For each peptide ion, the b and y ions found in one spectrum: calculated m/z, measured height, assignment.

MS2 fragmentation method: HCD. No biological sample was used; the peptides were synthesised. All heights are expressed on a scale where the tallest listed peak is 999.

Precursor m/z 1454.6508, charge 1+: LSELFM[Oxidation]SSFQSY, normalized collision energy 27
330.17 = 574 = b3; 397.17 = 213 = y3; 443.25 = 563 = b4; 544.24 = 149 = y4
590.32 = 776 = b5; 631.27 = 85 = y5; 718.30 = 191 = y6; 737.35 = 999 = b6
824.39 = 712 = b7; 865.34 = 670 = y7; 911.42 = 723 = b8; 1012.41 = 627 = y8
1058.49 = 701 = b9; 1125.49 = 159 = y9; 1186.54 = 808 = b10; 1273.58 = 510 = b11

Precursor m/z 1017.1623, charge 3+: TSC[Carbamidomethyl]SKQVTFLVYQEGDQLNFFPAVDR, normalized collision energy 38
175.12 = 799 = y1; 189.09 = 60 = b2; 279.16 = 20 = y5^2+; 290.15 = 210 = y2
349.12 = 50 = b3; 389.21 = 80 = y3; 436.15 = 30 = b4; 446.71 = 40 = b8^2+
460.25 = 100 = y4; 520.25 = 50 = b9^2+; 557.30 = 999 = y5; 564.24 = 70 = b5
692.30 = 170 = b6; 704.37 = 380 = y6; 791.37 = 110 = b7; 851.44 = 220 = y7
892.42 = 70 = b8; 949.46 = 50 = y16^2+; 965.48 = 340 = y8; 986.46 = 20 = b17^2+
1039.49 = 100 = b9; 1078.57 = 180 = y9; 1152.57 = 40 = b10; 1206.63 = 130 = y10
1251.64 = 40 = b11; 1321.65 = 20 = y11; 1378.68 = 120 = y12; 1380.67 = 40 = b24^2+
1507.72 = 60 = y13; 1798.84 = 20 = y15

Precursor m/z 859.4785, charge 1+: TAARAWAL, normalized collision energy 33
173.09 = 200 = b2; 244.13 = 150 = b3; 389.22 = 90 = y3; 400.23 = 999 = b4
471.27 = 260 = b5; 616.36 = 80 = y5; 657.35 = 290 = b6; 687.39 = 100 = y6
728.38 = 509 = b7; 758.43 = 60 = y7

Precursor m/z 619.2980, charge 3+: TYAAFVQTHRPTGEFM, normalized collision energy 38
150.06 = 529 = y1; 265.12 = 999 = b2; 297.13 = 411 = y2; 336.16 = 353 = b3
407.19 = 59 = b4; 602.28 = 59 = y10^2+; 651.82 = 118 = y11^2+; 681.29 = 294 = y6
725.35 = 118 = y12^2+; 796.39 = 118 = y14^2+; 837.39 = 411 = y7; 974.45 = 646 = y8
1075.50 = 764 = y9; 1203.56 = 764 = y10; 1302.63 = 294 = y11

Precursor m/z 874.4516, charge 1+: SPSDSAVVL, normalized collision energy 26
185.09 = 20 = b2; 231.17 = 10 = y2; 272.12 = 10 = b3; 387.15 = 160 = b4
474.18 = 90 = b5; 545.22 = 440 = b6; 644.29 = 999 = b7; 743.36 = 539 = b8

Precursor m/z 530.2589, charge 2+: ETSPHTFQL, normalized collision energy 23
132.10 = 999 = y1; 231.10 = 280 = b2; 260.16 = 263 = y2; 318.13 = 35 = b3
415.21 = 53 = y7^2+; 464.71 = 403 = b8^2+; 465.74 = 53 = y8^2+; 508.28 = 18 = y4
552.24 = 53 = b5; 645.34 = 140 = y5; 653.29 = 35 = b6; 742.39 = 298 = y6
800.36 = 403 = b7; 829.42 = 631 = y7; 928.42 = 456 = b8; 930.47 = 53 = y8

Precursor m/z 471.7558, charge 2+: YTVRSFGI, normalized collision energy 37
132.10 = 250 = y1; 189.12 = 180 = y2; 265.12 = 100 = b2; 336.19 = 30 = y3
423.22 = 10 = y4; 520.29 = 110 = b4; 579.32 = 350 = y5; 607.32 = 120 = b5
678.39 = 949 = y6; 754.39 = 50 = b6; 779.44 = 999 = y7; 811.41 = 200 = b7